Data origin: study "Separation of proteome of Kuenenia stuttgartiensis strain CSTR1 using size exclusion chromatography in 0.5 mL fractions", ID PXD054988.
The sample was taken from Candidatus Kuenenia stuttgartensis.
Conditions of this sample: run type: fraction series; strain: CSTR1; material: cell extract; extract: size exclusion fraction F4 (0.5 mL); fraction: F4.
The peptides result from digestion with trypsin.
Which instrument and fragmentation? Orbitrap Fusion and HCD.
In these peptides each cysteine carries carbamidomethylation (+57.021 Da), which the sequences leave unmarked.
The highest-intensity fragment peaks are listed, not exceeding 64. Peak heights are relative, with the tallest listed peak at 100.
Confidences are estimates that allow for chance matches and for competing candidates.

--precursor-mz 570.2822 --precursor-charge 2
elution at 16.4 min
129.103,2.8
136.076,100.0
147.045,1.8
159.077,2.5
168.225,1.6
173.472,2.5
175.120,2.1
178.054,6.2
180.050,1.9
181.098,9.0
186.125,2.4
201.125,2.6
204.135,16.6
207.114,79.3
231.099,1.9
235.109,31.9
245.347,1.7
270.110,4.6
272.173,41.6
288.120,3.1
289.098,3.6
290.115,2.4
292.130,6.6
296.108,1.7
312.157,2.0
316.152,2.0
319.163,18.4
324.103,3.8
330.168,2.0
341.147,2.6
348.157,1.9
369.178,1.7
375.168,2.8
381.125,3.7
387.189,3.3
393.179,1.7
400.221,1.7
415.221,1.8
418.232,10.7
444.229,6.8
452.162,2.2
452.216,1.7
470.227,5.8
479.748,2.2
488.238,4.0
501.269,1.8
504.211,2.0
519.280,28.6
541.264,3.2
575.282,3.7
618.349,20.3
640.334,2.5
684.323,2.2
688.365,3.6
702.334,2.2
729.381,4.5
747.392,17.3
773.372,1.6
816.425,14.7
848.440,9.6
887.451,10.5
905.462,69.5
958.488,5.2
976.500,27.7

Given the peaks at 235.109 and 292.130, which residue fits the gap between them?
The gap equals 57.021 and corresponds to glycine (G), which has a residue mass of 57.021.

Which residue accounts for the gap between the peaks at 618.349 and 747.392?
A residue mass of 129.043, that of glutamate (E), matches the observed gap of 129.043.

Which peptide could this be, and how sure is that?
1. YAGTEVTVDGK (0.99)

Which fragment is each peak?
y(2): 204.135
y(3): 319.163
y(4): 418.232
y(5): 519.280
y(6): 618.349
y(7): 747.392
y(8): 848.440
y(9): 905.462
y(10): 976.500
b(2): 235.109
b(3): 292.130
b(4): 393.179
y(1)-H2O: 129.103
y(2)-H2O: 186.125
y(4)-H2O: 400.221
y(5)-H2O: 501.269
y(7)-H2O: 729.381
y(9)-H2O: 887.451
y(9)-H2O(2+): 444.229
y(10)-H2O: 958.488
y(10)-H2O(2+): 479.748
b(4)-H2O: 375.168
b(5)-H2O: 504.211
a(2): 207.114
internal GT: 159.077
internal VT: 201.125
internal TE: 231.099
internal GTE-H2O: 270.110
internal GTE: 288.120
internal TEV-H2O: 312.157
internal TVD: 316.152
internal TEV: 330.168
internal GTEV: 387.189
internal VTVD: 415.221
Imm-Y: 136.076

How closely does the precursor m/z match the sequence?
Computed m/z 570.2826, giving -0.7 ppm error.

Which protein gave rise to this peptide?
Co-chaperonin GroES (groES, Q1PY42, Kuenenia stuttgartiensis), residues 71 to 81.

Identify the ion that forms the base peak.
That peak, m/z 136.076, is Imm-Y: the immonium ion of tyrosine.